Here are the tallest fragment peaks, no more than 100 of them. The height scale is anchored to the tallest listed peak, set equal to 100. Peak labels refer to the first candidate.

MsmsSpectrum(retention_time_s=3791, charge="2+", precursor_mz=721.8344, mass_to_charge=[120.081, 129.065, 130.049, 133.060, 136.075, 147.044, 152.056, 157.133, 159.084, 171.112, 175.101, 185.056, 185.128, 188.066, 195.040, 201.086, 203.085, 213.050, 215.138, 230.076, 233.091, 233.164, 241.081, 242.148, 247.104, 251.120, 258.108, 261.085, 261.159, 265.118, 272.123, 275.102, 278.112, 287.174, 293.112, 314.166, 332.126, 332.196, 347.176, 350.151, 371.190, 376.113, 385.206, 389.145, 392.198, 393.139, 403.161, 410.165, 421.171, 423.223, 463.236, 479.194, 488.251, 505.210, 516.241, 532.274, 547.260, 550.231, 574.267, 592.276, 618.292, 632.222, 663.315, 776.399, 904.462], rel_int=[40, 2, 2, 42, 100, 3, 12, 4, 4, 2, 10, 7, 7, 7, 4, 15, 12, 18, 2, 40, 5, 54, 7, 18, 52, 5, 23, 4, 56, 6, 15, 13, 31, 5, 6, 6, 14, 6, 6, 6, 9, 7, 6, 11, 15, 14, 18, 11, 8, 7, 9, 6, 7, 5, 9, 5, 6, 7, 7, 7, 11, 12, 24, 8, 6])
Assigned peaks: y1 +N 133.06, y2 +N 247.10, y3 +Y 410.17, b2 +LF 261.16, b3 +M 392.20, b4 +A 463.24, b5 +Q(deam) 592.28, b6 +A 663.32, b7 +L 776.40, b8 +Q 904.46, y2-NH3 230.08, y3-NH3 393.14, b5-H2O 574.27, a2 233.16, int AL-CO 157.13, int AL 185.13, int AQ(deam) 201.09, int MA 203.09, int LQ 242.15, int QE 258.11, int EY-CO 265.12, int AQ(deam)A 272.12, int EY-H2O 275.10, int YN 278.11, int EY 293.11, int MAQ(deam) 332.13, int FMA 350.15, int LQE 371.19, int AQ(deam)AL 385.21, int MAQ(deam)A 403.16, int QEY 421.17, int FMAQ(deam) 479.19, F immonium 120.08, Y immonium 136.08
Peptide call: LFMAQ(deam)ALQEYNN (confidence 0.99)
Modifications: deamidation on Q5
Calculated monoisotopic mass: 1441.6548 Da
Precursor error: -0.4 ppm
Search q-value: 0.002
Species: Homo sapiens
Observed mass: 1441.654 Da
Order not shown by the fragments: L1-F2

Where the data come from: Material from Homo sapiens was analysed. The sample: material: cancer cell line. For digestion, trypsin was used. The data come from Q Exactive Plus.